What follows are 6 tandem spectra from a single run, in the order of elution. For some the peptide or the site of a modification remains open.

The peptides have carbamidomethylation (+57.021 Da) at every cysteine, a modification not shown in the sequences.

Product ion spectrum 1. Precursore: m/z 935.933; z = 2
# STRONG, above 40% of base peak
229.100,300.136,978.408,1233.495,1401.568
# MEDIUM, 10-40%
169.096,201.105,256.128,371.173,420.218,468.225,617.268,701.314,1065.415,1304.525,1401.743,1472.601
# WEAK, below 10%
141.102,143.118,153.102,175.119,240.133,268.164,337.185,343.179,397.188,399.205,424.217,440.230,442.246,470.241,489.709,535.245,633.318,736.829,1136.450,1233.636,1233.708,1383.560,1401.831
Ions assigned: 175.12: y1+ +R, 420.22: y4+ +SSA, 535.25: y5+ +D, 978.41: y10+, 489.71: y10++, 617.27: y13++ +PAS, 701.31: y15++ +PA, 736.83: y16++ +A, 268.16: b3+ +AVP, 399.21: b4+ +M, 470.24: b5+ +A, 153.10: b2-H2O+, 143.12: a2+, 442.25: a5+, 240.13: APA internal, 256.13: PAS internal, 300.14: PMA internal, 337.19: APAP internal, 371.17: MAPA internal, 397.19: PMAP internal, 424.22: PAPAS internal, 468.23: PMAPA internal
Putative peptide: AVPMAPAPASPGSSN(deam)DSSAR (0.90)

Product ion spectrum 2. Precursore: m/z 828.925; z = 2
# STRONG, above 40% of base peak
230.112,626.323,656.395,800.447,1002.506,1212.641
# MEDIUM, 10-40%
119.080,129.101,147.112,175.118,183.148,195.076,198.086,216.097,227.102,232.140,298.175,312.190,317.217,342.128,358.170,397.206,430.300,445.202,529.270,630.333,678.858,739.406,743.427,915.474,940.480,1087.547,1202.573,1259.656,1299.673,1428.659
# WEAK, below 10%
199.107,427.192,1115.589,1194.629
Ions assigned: 147.11: y1+ +K, 317.22: y3+ +GI, 430.30: y4+ +L, 656.40: y6+ +PE, 743.43: y7+ +S, 800.45: y8+ +G, 915.47: y9+ +N(deam), 1002.51: y10+ +S, 1115.59: y11+ +I, 1212.64: y12+ +P, 1299.67: y13+ +S, 230.11: b2+ +TQ, 358.17: b3+ +Q, 445.20: b4+ +S, 129.10: y1-H2O+, 1194.63: y12-H2O+, 427.19: b4-H2O+, 198.09: QS-H2O internal, 199.11: PE-CO internal, 216.10: QS internal, 227.10: PE internal, 298.18: SPI internal, 397.21: PELG internal
Putative peptide: TQQSPISN(deam)GSPELGIK (0.99)

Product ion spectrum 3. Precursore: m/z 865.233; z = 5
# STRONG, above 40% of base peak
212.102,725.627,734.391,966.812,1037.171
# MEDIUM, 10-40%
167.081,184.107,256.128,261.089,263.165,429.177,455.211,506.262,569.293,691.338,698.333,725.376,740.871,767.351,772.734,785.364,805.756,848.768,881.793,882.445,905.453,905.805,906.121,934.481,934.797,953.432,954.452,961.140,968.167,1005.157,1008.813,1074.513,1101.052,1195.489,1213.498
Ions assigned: 263.17: y4++, 506.26: y8++, 691.34: y12++, 740.87: y13++ +V, 734.39: y19+++, 772.73: y20+++ +D, 805.76: y21+++ +V, 848.77: y22+++ +E, 881.79: y23+++ +V, 934.48: y25+++ +SA, 569.29: b6+, 785.36: b8+ +DT, 212.10: b3-H2O+, 767.35: b8-H2O+, 256.13: TGP internal, 429.18: PAME internal, 455.21: PLED internal
Putative peptide: ATGPLEDTPAMEPNPSAVEVDPIRKPEVPTGDVEEERPPR (0.90)

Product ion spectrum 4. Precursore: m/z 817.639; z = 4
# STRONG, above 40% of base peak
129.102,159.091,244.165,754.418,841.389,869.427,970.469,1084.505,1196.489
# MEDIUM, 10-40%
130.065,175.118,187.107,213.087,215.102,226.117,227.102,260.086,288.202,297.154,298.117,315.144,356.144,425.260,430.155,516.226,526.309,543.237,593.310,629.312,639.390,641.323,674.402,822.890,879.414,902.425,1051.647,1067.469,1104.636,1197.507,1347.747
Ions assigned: 175.12: y1+ +R, 288.20: y2+ +L, 425.26: y3+ +H, 526.31: y4+ +T, 639.39: y5+ +L, 754.42: y6+ +D, 822.89: y15++, 629.31: b5+, 841.39: b7+ +PD, 641.32: y11-NH3++, 260.09: SGD internal, 356.14: EEP internal, 516.23: KEEE internal, 159.09: W immonium
Putative peptide: IKEEEPDPEEWQLSGDSTLNTN(deam)DLTHLR (0.55); alternatively IKEEEPDPEEWQLSGDSTLN(deam)TNDLTHLR (0.30)

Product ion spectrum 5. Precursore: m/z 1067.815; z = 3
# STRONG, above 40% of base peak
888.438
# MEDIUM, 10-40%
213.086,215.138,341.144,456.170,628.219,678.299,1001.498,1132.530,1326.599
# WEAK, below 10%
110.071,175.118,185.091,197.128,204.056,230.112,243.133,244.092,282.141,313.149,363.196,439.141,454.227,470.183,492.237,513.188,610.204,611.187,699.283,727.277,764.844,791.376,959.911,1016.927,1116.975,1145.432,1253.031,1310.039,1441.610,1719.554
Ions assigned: 175.12: y1+ +R, 363.20: y3+ +ST, 492.24: y4+ +E, 678.30: y6+ +GE, 791.38: y7+ +I, 888.44: y8+ +P, 764.84: y14++, 959.91: y17++ +FEN, 243.13: b2+ +EL, 215.14: a2+, 185.09: PD-CO internal, 213.09: PD internal, 244.09: DQ internal, 341.14: PDQ internal, 454.23: LPDQ internal, 456.17: PDQD internal, 513.19: PDQDG internal, 628.22: PDQDGD internal, 110.07: H immonium
Putative peptide: ELPDQDGDVTVNFENSN(deam)GHMIPIGEESTR (0.80)

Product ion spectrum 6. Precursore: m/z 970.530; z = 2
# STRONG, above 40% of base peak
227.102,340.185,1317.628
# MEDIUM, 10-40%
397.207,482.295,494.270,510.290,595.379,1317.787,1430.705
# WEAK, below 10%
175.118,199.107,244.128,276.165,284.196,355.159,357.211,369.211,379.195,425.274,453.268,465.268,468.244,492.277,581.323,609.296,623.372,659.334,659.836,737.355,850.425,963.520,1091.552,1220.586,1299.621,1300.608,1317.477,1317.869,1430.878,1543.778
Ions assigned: 175.12: y1+ +R, 276.17: y2+ +T, 494.27: y4+ +AF, 609.30: y5+ +D, 737.36: y6+ +Q, 963.52: y8+ +LL, 397.21: b4+, 510.29: b5+ +L, 623.37: b6+ +L, 379.20: b4-H2O+, 492.28: b5-H2O+, 369.21: a4+, 482.30: a5+, 595.38: a6+
Putative peptide: GLPELLPEQLLQDAFTR (0.99)

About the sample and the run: Origin (species): Homo sapiens. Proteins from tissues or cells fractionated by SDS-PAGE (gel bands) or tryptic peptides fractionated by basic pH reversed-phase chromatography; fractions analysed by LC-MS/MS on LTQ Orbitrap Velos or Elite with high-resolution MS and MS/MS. Sample details: clinical group: histologically normal; time: adult; material: CD8+ T cells; extract: basic reversed-phase peptide fractionation; method: basic reversed-phase fractionation, LTQ Orbitrap Elite; fraction: 27. Digestion: trypsin. Fragmentation type: HCD.